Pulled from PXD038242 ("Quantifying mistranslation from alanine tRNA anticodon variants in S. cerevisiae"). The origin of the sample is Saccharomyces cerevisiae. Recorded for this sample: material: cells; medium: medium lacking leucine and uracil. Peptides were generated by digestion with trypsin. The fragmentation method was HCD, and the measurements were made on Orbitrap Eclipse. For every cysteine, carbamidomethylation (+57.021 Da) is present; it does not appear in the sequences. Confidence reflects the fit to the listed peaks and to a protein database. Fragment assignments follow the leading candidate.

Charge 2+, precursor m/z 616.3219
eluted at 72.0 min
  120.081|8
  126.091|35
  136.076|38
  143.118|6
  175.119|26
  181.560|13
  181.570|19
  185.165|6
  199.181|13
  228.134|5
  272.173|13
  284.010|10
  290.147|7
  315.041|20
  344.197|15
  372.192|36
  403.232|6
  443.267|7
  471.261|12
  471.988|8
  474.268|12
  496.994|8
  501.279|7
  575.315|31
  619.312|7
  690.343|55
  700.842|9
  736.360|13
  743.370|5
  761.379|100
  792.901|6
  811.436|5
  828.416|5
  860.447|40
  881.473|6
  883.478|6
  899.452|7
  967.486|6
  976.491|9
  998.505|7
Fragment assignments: {"175.119": "y1", "290.147": "y2", "403.232": "y3", "474.268": "y4", "575.315": "y5", "690.343": "y6", "761.379": "y7", "860.447": "y8", "372.192": "b3", "471.261": "b4", "743.370": "y7-H2O", "344.197": "a3", "443.267": "a4", "120.081": "Imm-F"}
Candidate peptides:
* (pyro)-QFIVADTAIDR (0.99)
Elemental formula: C55H86N14O18
Intensity explained: 56%
Backbone bonds with an ion: 8 of 10
Precursor neutral mass: 1230.629 Da